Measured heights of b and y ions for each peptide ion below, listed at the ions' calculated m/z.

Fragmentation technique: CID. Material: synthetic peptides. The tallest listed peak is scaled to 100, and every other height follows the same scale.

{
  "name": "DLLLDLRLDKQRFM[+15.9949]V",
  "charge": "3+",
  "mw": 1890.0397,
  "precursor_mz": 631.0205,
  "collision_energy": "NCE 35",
  "m_z": [229.12,265.12,342.20,412.73,420.25,455.29,470.24,476.79,526.78,568.29,570.31,598.36,661.37,683.40,696.35,718.89,740.44,775.43,813.97,824.44,831.97,839.50,887.49,888.51,939.47,952.58,1052.56,1067.61,1195.70,1208.66],
  "rel_int": [6,1,5,8,1,3,2,1,1,3,5,19,36,1,5,42,2,84,2,5,100,3,6,4,1,1,1,3,1,1],
  "label": ["b2","y2","b3","y6^2","b7^2","b4","y7^2","b8^2","y8^2","y4","b5","b10^2","y10^2","b6","y5","y11^2","b12^2","y12^2","b13^2","y6","y13^2","b7","b14^2","y14^2","y7","b8","y8","b9","b10","y9"]
}

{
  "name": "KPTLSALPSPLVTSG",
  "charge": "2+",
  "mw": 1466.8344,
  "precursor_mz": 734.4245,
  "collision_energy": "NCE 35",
  "m_z": [226.15,264.12,327.20,356.22,363.19,440.29,448.27,476.27,496.79,527.32,553.33,573.32,598.36,602.87,653.39,660.36,696.91,711.44,757.41,808.49,870.49,895.52,941.53,992.58,1028.56,1105.66,1141.65,1204.73,1242.69,1305.78,1339.75],
  "rel_int": [1,10,2,1,3,5,1,3,2,3,8,24,22,34,49,5,22,100,64,4,14,31,2,1,5,21,1,60,2,2,1],
  "label": ["b2","y3","b3","b7^2","y4","b4","b9^2","y5","b10^2","b5","b11^2","y6","b6","b12^2","b13^2","y7","b14^2","b7","y8","b8","y9","b9","y10","b10","y11","b11","y12","b12","y13","b13","y14"]
}

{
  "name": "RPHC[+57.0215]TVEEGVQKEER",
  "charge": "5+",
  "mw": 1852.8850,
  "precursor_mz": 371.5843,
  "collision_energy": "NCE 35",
  "m_z": [131.08,175.12,184.42,187.77,196.11,218.10,230.46,251.13,254.16,263.48,276.13,281.15,282.49,294.14,304.16,325.50,326.65,337.16,345.18,356.16,376.19,389.19,391.22,394.72,401.54,423.23,431.87,433.20,435.22,440.71,474.57,487.75,488.56,505.23,533.74,534.25,551.25,552.27,561.30,566.60,647.30,652.30,652.33,689.36,751.37,849.40],
  "rel_int": [1,3,1,1,1,2,2,15,23,4,1,9,14,28,4,7,15,25,57,8,29,10,3,17,12,100,2,2,2,59,1,47,8,16,51,51,1,16,1,1,1,1,1,1,1,1],
  "label": ["b3^3","y1","b4^3","y4^3","b3^2","b5^3","y5^3","b6^3","b2","y6^3","b4^2","y4^2","y7^3","b7^3","y2","y8^3","b5^2","b8^3","y5^2","b9^3","b6^2","b10^3","b3","y6^2","y10^3","y7^2","b11^3","y3","y11^3","b7^2","b12^3","y8^2","y12^3","b8^2","b9^2","y13^3","b4","y9^2","y4","y14^3","b11^2","b5","y11^2","y5","b6","y14^2"]
}

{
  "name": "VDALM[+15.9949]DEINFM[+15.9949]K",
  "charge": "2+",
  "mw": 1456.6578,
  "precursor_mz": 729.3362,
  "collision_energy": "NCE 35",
  "m_z": [215.10,286.14,294.15,399.20,399.22,441.22,530.23,546.26,555.26,586.77,622.29,661.29,668.34,679.80,790.33,797.39,903.41,912.41,1017.46,1059.45,1164.52,1172.53,1243.57,1311.56,1358.60],
  "rel_int": [4,17,15,11,11,34,16,17,100,30,38,14,34,19,18,23,47,81,20,90,16,16,10,11,2],
  "label": ["b2","b3","y2","y6^2","b4","y3","y8^2","b5","y4","y9^2","y10^2","b6","y5","y11^2","b7","y6","b8","y7","b9","y8","b10","y9","y10","b11","y11"]
}

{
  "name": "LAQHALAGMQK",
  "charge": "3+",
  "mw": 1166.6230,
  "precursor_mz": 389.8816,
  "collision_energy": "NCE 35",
  "m_z": [138.09,147.11,185.13,203.61,225.63,232.12,261.15,267.64,275.17,313.19,317.69,324.18,353.21,359.70,381.72,406.21,428.23,447.24,450.25,463.23,492.26,511.27,521.28,527.78,534.27,634.37,647.35,705.40,718.39,762.43,855.45,893.47],
  "rel_int": [1,2,22,1,2,2,7,5,2,1,19,3,10,4,3,4,13,2,18,31,90,3,9,100,49,7,9,2,5,1,2,1],
  "label": ["y2^2","y1","b2","y3^2","b4^2","y4^2","b5^2","y5^2","y2","b3","b6^2","y6^2","b7^2","y7^2","b8^2","y3","y8^2","b9^2","b4","y4","y9^2","b10^2","b5","y10^2","y5","b6","y6","b7","y7","b8","y8","b9"]
}

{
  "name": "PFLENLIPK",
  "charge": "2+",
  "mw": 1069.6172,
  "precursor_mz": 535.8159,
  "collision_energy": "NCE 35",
  "m_z": [244.17,245.13,357.21,357.25,358.21,413.76,470.33,487.26,487.29,584.38,601.30,713.42,714.38,826.50,827.47,924.52,973.57],
  "rel_int": [53,34,9,9,12,1,6,17,17,18,3,30,26,100,70,2,20],
  "label": ["y2","b2","y6^2","y3","b3","y7^2","y4","b4","y8^2","y5","b5","y6","b6","y7","b7","b8","y8"]
}

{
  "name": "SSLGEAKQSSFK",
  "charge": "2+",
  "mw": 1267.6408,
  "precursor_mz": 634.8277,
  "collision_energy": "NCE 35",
  "m_z": [288.16,294.18,337.18,345.18,381.21,398.22,401.21,462.74,468.25,474.22,488.24,491.25,545.26,547.80,591.31,596.30,673.35,724.40,795.44,801.41,888.44,924.48,975.47,981.50,1094.58,1122.54],
  "rel_int": [2,11,1,4,14,10,1,5,23,10,2,73,6,100,24,28,6,36,70,15,12,21,14,80,10,23],
  "label": ["b3","y2","b7^2","b4","y3","y7^2","b8^2","y8^2","y4","b5","b10^2","y9^2","b6","y10^2","y11^2","y5","b7","y6","y7","b8","b9","y8","b10","y9","y10","b11"]
}

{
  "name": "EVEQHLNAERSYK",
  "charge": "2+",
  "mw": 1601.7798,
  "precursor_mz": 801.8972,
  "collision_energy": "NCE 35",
  "m_z": [229.12,310.18,358.16,377.20,397.21,434.22,461.22,486.22,490.76,525.75,553.31,559.29,603.80,623.28,623.32,647.31,682.35,687.84,728.84,736.36,737.38,753.39,850.41,867.43,921.44,980.52,1050.49,1117.57,1206.59,1245.63,1293.62,1374.68,1456.68,1473.74],
  "rel_int": [1,3,2,2,8,1,1,1,1,1,31,17,9,66,66,16,16,36,95,32,100,27,21,64,8,49,22,37,11,5,4,3,8,1],
  "label": ["b2","y2","b3","y6^2","y3","y7^2","b8^2","b4","y8^2","b9^2","y4","y9^2","b10^2","b5","y10^2","b11^2","y5","y11^2","b12^2","b6","y12^2","y6","b7","y7","b8","y8","b9","y9","b10","y10","b11","y11","b12","y12"]
}

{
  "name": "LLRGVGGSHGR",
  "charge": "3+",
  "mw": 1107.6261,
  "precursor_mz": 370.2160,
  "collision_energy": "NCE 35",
  "m_z": [116.57,175.12,185.10,192.14,220.65,227.18,228.62,232.14,257.13,270.19,285.64,298.70,327.21,335.17,363.69,369.20,383.28,439.25,440.30,441.74,456.23,467.76,498.28,513.25,539.37,570.27,596.39,653.41,669.34,726.36,740.44,877.50,934.52],
  "rel_int": [1,13,57,1,1,4,25,61,24,3,49,1,4,4,1,1,5,17,7,53,17,7,100,12,28,26,15,22,1,2,18,1,1],
  "label": ["y2^2","y1","y3^2","b3^2","b4^2","b2","y4^2","y2","y5^2","b5^2","y6^2","b6^2","b7^2","y7^2","y8^2","y3","b3","b9^2","b4","y9^2","y4","b10^2","y10^2","y5","b5","y6","b6","b7","y7","y8","b8","b9","b10"]
}

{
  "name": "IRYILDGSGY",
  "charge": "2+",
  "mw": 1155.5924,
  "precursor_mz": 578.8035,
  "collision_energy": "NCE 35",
  "m_z": [182.08,239.10,270.19,326.13,330.22,383.16,416.24,433.26,459.76,488.27,498.18,522.26,546.34,611.27,659.42,724.35,774.45,831.47,887.41,918.50,975.53,1043.52],
  "rel_int": [12,14,8,8,1,4,3,4,3,19,71,2,47,36,100,3,11,19,15,23,26,1],
  "label": ["y1","y2","b2","y3","b5^2","y4","b7^2","b3","b8^2","b9^2","y5","y9^2","b4","y6","b5","y7","b6","b7","y8","b8","b9","y9"]
}

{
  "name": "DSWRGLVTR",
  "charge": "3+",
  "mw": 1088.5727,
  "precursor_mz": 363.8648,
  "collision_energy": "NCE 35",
  "m_z": [175.12,188.12,203.07,244.66,273.13,273.17,276.17,301.64,351.22,358.18,375.24,389.15,407.71,444.26,458.24,487.78,488.32,545.25,545.34,602.27,701.44,715.35,814.42],
  "rel_int": [18,8,20,1,6,6,21,2,10,71,61,1,13,100,1,6,3,5,5,1,1,3,1],
  "label": ["y1","y3^2","b2","y4^2","b4^2","y5^2","y2","b5^2","y6^2","b6^2","y3","b3","b7^2","y7^2","b8^2","y8^2","y4","b4","y5","b5","y6","b6","b7"]
}

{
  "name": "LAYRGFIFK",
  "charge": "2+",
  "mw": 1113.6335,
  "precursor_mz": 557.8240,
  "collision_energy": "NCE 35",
  "m_z": [185.13,281.16,294.18,306.18,348.19,354.70,384.23,407.27,411.24,465.76,484.77,501.28,504.29,561.31,611.36,708.38,767.46,821.47,930.52,968.54,1001.56],
  "rel_int": [1,1,32,1,1,1,1,5,1,12,1,9,7,1,7,18,3,100,9,77,3],
  "label": ["b2","b5^2","y2","y5^2","b3","b6^2","y6^2","y3","b7^2","y7^2","b8^2","y8^2","b4","b5","y5","b6","y6","b7","y7","b8","y8"]
}